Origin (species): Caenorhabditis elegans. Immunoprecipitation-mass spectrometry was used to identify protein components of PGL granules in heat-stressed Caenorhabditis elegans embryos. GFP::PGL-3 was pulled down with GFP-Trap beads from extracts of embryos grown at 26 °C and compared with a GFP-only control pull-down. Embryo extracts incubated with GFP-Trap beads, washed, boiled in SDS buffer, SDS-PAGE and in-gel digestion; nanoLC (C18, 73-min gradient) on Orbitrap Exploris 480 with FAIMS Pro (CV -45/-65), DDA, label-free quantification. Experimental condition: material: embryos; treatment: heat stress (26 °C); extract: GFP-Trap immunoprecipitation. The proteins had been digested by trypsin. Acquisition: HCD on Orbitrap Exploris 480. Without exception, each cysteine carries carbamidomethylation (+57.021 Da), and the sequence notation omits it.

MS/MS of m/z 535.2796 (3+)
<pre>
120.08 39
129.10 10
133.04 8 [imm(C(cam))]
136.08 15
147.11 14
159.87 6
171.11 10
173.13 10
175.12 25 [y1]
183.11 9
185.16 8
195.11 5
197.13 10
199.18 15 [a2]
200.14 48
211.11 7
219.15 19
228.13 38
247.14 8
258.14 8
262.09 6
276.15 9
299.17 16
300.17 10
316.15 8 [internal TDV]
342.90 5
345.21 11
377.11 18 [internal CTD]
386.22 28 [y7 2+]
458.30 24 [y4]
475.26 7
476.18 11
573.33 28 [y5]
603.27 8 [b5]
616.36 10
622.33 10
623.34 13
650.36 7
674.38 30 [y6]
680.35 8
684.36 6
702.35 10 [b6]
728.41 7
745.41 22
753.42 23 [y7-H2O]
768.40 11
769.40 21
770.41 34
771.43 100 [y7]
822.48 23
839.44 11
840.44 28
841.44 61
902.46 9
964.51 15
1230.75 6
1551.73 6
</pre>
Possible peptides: {"LLCTDVMPTDGLIR": "99%"}
Mods: only the fixed ones
Chemical formula: C68H118N18O22S2
Mass error: +3.7 ppm
Matched intensity: 33%
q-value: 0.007
Precursor neutral mass: 1602.817 Da